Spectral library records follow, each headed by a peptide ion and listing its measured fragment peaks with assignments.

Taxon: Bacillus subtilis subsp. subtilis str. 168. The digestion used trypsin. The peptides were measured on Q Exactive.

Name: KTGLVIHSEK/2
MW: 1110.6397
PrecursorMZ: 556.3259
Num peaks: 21
110.072 9 imm(H)
129.093 3
129.102 100 y1-H2O
130.086 12 y1-NH3
130.888 4
147.112 14 y1
173.130 4
175.119 4
200.263 3
210.869 19
213.028 3
230.149 5 b2
258.144 4 y2-H2O
305.013 4
363.184 9 y3
434.216 4
474.728 4
500.245 14 y4
712.397 4 y6
882.494 19 y8
983.542 25 y9
Estimated confidence: 99%